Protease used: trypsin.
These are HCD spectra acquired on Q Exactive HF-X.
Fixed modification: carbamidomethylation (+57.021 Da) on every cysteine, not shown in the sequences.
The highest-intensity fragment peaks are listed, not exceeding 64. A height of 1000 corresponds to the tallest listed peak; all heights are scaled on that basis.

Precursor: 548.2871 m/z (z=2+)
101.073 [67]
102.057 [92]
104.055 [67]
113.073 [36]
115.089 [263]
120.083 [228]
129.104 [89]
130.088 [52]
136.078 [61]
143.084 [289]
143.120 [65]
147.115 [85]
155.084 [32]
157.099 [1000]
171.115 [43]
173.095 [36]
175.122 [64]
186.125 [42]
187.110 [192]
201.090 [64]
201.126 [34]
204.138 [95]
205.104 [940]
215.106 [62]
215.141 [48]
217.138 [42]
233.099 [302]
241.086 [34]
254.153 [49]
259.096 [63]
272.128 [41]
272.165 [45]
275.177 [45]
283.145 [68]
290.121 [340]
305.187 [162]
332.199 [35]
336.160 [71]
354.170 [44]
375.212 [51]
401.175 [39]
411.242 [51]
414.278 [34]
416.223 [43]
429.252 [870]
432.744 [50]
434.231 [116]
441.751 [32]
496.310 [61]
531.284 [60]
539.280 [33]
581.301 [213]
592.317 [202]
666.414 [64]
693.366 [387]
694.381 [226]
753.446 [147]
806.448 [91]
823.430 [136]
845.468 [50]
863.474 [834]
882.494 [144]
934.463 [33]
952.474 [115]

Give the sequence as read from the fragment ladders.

Precursor record: m/z 548.2871 | charge 2+ | neutral mass 1094.560 Da.

y ions, from the C-terminus, starting at water plus a proton (19.018):
y1 147.115: +128.097 = K
y ion 275.177: +128.062 = tentatively Q, or A + G, order unknown
y ion 332.199: +57.022 = G
y ion 429.252: +97.053 = P
y ion 592.317: +163.065 = Y
y ion 693.366: +101.049 = T
y ion 806.448: +113.082 = L/I
y ion 863.474: +57.026 = G
Intact peptide (MH+) less the final y ion: 232.09 = tentatively M + T, order unknown

Reading from the N-terminal end, the b series starts at a proton (1.007):
b2 233.099: +232.092 = tentatively M + T, order unknown
b3 290.121: +57.022 = G

Together the steps give <gap 232.092>GLTYPG<gap 128.062>K, with each open stretch written as its mass. Mass does not tell L from I, so L stands for either.

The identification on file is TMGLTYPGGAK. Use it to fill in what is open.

- TM: calculated 232.088, observed 232.092
- GA: calculated 128.059, observed 128.062
Peptide mass: 1094.543 Da (calculated).

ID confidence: 98%
Peak labels: 147.115 -> y1; 275.177 -> y3; 332.199 -> y4; 429.252 -> y5; 592.317 -> y6; 693.366 -> y7; 806.448 -> y8; 863.474 -> y9; 233.099 -> b2; 290.121 -> b3; 129.104 -> y1-H2O; 130.088 -> y1-NH3; 201.126 -> y2-NH3; 845.468 -> y9-H2O; 205.104 -> a2; 539.280 -> parent-H2O^2; 143.120 -> int GL-CO; 155.084 -> int PG; 171.115 -> int GL; 215.141 -> int LT; 254.153 -> int GLT-H2O; 272.165 -> int GLT; 283.145 -> int PGGA; 104.055 -> imm(M); 136.078 -> imm(Y)
Apparently also in the isolation window: AAEELFETGK/2 at m/z 547.78, with 143.084 -> b2; 204.138 -> y2; 272.128 -> b3; 305.187 -> y3; 401.175 -> b4; 434.231 -> y4; 581.301 -> y5; 823.430 -> y7; 952.474 -> y8